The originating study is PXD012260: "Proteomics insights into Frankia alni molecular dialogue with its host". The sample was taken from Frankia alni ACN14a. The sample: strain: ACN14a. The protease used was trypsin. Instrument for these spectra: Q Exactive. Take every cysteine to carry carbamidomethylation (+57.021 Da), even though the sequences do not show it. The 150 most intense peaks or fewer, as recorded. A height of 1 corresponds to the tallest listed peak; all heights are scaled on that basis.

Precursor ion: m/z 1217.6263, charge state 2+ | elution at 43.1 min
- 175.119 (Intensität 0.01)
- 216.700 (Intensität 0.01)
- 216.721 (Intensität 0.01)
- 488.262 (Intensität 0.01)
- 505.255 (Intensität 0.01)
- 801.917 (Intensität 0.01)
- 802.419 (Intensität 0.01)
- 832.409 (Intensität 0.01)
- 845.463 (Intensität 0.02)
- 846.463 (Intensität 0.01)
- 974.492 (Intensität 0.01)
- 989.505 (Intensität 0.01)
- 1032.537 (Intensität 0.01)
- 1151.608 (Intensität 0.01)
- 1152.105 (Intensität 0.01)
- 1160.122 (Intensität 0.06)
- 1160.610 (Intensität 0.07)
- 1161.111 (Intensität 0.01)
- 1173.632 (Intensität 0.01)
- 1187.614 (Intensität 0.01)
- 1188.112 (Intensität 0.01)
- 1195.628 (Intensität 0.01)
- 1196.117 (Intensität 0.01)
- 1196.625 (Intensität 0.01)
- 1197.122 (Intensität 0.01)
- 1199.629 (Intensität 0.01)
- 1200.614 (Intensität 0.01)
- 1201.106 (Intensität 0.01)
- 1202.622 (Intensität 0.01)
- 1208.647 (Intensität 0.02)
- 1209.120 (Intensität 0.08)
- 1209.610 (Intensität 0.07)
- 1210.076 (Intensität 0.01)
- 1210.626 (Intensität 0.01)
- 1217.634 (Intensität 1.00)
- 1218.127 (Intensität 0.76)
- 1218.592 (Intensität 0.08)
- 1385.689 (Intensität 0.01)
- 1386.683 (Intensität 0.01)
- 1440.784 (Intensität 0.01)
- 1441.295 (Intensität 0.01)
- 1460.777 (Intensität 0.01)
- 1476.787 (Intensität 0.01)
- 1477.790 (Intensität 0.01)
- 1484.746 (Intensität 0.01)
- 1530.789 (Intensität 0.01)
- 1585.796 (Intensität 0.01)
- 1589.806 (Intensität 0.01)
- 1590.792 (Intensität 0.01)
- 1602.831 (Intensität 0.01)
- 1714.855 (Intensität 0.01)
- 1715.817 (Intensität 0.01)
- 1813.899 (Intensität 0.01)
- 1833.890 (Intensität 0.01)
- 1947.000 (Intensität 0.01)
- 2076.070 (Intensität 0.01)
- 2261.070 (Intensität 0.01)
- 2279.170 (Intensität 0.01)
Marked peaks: y1+ 175.119, y4+ 488.262, y14++ 801.917, y14++ M+1 802.419, b7+ 832.409, y7+ 845.463, y7+ M+1 846.463, y8+ 974.492, y17++ 989.505, b9+ 1032.537, y20-NH3++ 1151.608, y20-NH3++ M+1 1152.105, y20++ 1160.122, prec-NH3++ 1209.120, prec++ 1217.634, prec++ M+1 1218.127, y12-NH3+ 1385.689, y12-NH3+ M+1 1386.683, b13+ 1460.777, y13-NH3+ 1484.746, y14-NH3+ 1585.796, b14+ 1589.806, y14+ 1602.831, y15-NH3+ 1714.855, y16-NH3+ 1813.899, b16+ 1833.890, b17+ 1947.000
Assignment: DKVNFVETVSANREPFIQQGR
Confidence: good, 90%
Close rivals: nothing close
Calculated mass: 2433.2401 Da | Precursor mass error: -0.8 ppm | Matched intensity: 85% | Backbone bonds with an ion: 9 of 20 | From protein: Glutamate binding protein of ABC transporter system (FRAAL5714, Q0RDX0) | Residues: 133-153 | Protein's organism: Frankia alni | Precursor neutral mass: 2433.238 Da | Residues whose order the peaks leave open: K2-N4, F5-E7, T8-V9, S10-R13, P15-F16, Q18-G20